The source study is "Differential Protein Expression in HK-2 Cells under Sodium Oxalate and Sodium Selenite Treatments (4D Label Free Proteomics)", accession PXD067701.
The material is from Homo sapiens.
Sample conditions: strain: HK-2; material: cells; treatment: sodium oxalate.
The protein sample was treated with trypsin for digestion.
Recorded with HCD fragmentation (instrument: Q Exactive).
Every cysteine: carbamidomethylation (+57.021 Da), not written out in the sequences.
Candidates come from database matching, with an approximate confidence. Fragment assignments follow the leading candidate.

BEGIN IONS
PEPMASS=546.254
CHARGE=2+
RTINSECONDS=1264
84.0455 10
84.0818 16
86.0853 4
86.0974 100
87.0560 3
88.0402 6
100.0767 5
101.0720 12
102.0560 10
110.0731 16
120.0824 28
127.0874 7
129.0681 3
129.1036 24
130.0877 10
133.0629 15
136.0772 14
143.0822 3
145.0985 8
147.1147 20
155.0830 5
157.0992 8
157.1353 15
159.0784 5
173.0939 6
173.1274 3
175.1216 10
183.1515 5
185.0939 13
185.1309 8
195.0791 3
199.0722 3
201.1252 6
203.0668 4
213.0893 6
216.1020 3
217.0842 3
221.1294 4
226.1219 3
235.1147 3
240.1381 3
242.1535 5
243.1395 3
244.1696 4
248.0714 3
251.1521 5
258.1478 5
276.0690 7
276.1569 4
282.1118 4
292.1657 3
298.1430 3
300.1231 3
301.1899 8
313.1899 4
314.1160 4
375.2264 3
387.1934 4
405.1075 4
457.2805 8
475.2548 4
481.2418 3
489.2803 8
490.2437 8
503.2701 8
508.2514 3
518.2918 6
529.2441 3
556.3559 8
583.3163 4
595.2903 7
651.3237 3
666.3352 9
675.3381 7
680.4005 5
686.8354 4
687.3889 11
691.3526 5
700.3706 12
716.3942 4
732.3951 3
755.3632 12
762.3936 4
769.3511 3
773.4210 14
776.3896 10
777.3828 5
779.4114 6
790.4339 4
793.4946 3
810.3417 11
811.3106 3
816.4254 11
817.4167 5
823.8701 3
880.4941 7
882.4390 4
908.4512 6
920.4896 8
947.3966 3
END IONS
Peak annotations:
- 147.1147: y1 +K
- 244.1696: y2 +P
- 301.1899: y3 +G
- 457.2805: y5 +GV
- 556.3559: y6 +V
- 687.3889: y7 +M
- 816.4254: y8 +E
- 276.0690: b2 +DC
- 405.1075: b3 +E
- 129.1036: y1-H2O
- 130.0877: y1-NH3
- 88.0402: a1
- 248.0714: a2
- 84.0455: E-H2O immonium
- 84.0818: K-NH3 immonium
- 102.0560: E immonium
Peptide call: DCEMVGVGPK, 90%
Mods: only the fixed ones; Elemental formula: C44H74N12O16S2; Intensity explained: 21%; Bond coverage: 7 of 9; Source protein: RNA exonuclease 4 (REXO4, Q9GZR2); Residues: 247-256; Organism: Homo sapiens; Measured neutral mass: 1090.493 Da; Peptide ends: one end was not made by the enzyme